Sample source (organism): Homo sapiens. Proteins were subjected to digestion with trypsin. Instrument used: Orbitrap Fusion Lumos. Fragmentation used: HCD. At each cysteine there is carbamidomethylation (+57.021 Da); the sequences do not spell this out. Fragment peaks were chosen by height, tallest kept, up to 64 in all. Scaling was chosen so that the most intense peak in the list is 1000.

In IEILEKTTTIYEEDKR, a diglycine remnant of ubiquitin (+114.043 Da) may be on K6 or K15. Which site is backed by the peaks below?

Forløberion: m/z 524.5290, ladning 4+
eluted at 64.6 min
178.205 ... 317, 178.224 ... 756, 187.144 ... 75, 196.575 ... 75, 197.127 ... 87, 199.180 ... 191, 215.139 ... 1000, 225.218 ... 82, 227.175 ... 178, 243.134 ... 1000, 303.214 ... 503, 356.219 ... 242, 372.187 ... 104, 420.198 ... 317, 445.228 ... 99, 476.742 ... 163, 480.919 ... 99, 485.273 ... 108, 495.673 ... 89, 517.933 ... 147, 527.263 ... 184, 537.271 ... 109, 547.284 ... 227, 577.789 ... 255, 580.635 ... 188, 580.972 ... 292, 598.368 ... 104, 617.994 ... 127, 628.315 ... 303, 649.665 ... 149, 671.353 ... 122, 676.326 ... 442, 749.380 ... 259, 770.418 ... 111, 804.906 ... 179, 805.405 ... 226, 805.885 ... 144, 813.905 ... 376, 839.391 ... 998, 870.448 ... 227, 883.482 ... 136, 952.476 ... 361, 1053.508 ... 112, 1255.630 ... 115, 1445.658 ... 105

The site is K6: IEILEK[GG]TTTIYEEDKR. With the modification on K6 there is a fit to y2 at 303.214, y6++ at 420.198 and y6 at 839.391; with it on K15 there is not.

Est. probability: 0.99
Ions assigned: a2 = 215.139, b2 = 243.134, y6 = 839.391, y2 = 303.214, y5 = 676.326, y12++ = 813.905, y7 = 952.476, y6++ = 420.198, y10++ = 628.315, y13+++ isotope = 580.972, y11++ = 749.380, y9++ = 577.789, b3 = 356.219, y4 = 547.284, y13++ = 870.448, y12-H2O++ isotope = 805.405, internal IL-CO = 199.180, y13+++ = 580.635, y8++ = 527.263, y12-H2O++ = 804.906, internal IL = 227.175, y7++ = 476.742, y10 = 1255.630, y8 = 1053.508, internal LEK[GG] = 485.273, internal EK[GG] = 372.187